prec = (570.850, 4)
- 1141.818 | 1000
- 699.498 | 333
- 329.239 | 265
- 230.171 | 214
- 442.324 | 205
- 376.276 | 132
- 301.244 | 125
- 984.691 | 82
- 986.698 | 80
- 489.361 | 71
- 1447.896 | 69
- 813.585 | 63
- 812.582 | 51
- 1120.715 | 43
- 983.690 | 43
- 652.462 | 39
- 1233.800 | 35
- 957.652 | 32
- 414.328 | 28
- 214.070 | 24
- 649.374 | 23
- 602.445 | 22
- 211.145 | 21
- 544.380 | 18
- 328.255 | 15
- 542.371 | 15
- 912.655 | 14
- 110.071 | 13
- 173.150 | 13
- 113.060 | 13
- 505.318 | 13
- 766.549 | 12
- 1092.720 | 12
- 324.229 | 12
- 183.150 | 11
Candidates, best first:
1. [TMT6plex]-LSGK[TMT6plex]LYLVDLAGSEK[TMT6plex]	90%
Calculated monoisotopic mass: 2279.3709 Da
Matched intensity: 18%
Bonds covered: 7 of 14
Observed mass: 2279.371 Da
Order taken from the database: L1-L5, V8-D9, L10-A11, G12-S13
Peaks accounted for: 376.276 -> y(1) +K[TMT6plex], 505.318 -> y(2) +E, 649.374 -> y(4) +GS, 957.652 -> b(5), 1120.715 -> b(6) +Y, 1233.800 -> b(7) +L, 1447.896 -> b(9) +VD, 1092.720 -> a(6), 230.171 -> tag ion

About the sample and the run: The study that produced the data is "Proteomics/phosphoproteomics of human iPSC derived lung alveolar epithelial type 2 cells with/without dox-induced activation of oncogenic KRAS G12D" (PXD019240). Organism(s): Homo sapiens. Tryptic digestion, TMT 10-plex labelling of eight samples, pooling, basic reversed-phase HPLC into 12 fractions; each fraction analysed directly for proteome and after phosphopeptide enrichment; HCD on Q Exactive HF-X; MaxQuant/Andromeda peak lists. Recorded for this sample: strain: iPSC line with NKX2-1 GFP and SFTPC tdTomato reporters; material: iPSC-derived alveolar epithelial type 2 cells; genotype: doxycycline-inducible KRAS G12D in AAVS1; extract: whole proteome; tmt mix: doxycycline vs vehicle. The digesting enzyme was trypsin. Instrument of acquisition: Q Exactive HF-X. Charge deconvolution was applied to those fragments whose charge was readable.